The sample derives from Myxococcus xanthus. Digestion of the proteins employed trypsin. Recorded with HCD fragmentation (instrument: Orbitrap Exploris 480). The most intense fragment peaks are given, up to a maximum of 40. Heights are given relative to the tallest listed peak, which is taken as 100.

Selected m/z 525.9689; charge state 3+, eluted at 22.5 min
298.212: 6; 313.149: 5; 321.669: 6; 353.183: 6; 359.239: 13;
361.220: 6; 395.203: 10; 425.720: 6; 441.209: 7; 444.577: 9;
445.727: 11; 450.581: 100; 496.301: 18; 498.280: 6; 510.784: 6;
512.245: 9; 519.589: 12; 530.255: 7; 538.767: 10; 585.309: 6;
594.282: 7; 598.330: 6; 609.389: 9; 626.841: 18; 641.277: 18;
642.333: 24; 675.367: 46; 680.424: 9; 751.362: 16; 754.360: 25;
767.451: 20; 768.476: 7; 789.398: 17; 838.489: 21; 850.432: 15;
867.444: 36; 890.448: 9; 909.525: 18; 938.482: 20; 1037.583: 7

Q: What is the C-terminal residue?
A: Arginine, i.e. R.

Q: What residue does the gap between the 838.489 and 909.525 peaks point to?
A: A gap of 71.036 fits alanine (A), residue mass 71.037.

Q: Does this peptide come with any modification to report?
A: No.

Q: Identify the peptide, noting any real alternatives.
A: ILPGGTQAASALHLAR (confidence 99%)

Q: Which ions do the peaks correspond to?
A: 313.15 -> int PGGT; 359.24 -> y3; 441.21 -> int PGGTQ; 450.58 -> y14+++; 496.30 -> y4; 510.78 -> y10-NH3++; 512.25 -> int PGGTQA; 598.33 -> y12++; 609.39 -> y5; 626.84 -> y13++; 675.37 -> y14++; 680.42 -> y6; 767.45 -> y7; 838.49 -> y8; 909.53 -> y9; 1037.58 -> y10